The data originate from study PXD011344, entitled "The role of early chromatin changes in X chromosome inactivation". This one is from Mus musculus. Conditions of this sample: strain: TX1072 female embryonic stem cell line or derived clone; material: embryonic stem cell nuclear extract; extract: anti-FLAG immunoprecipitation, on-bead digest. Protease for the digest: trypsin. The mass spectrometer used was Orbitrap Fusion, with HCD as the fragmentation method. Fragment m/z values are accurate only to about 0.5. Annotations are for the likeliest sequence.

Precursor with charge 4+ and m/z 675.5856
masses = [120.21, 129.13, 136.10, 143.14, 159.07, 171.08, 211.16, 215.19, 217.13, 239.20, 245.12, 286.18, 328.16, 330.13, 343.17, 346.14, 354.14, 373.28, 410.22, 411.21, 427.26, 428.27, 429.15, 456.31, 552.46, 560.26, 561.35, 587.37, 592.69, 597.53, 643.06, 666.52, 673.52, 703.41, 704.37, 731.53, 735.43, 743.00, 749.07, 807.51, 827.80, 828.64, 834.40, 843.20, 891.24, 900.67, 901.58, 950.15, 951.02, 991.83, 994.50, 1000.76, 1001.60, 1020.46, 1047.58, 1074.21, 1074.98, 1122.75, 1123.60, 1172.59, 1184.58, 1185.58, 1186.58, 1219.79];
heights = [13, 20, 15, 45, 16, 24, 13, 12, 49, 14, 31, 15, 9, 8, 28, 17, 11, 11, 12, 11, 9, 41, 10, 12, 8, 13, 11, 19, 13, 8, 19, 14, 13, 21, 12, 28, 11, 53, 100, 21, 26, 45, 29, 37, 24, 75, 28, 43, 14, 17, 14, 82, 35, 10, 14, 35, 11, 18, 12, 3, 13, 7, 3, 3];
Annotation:
mz,ion
587.37,y4
1047.58,y8
1184.58,y9 +H
807.51,y13 2+
843.20,y14 2+ +A
900.67,y15 2+ +D
950.15,y16 2+ +V
1000.76,y17 2+ +T
1074.21,y18 2+ +F
1122.75,y19 2+ +P
749.07,y19 3+
171.08,b2 +GL
286.18,b3 +D
343.17,b4 +G
456.31,b5 +I
129.13,y1-H2O
143.14,a2
120.21,F immonium
1185.58,y9 isotope
Possible peptides:
1. GLDGIPFTVDATSQIHCIEDFHRK (confidence 0.99)
Error: -1.5 ppm | Intensity explained: 44% | Cleavages seen: 13 of 23 | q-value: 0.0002 | Species: Mus musculus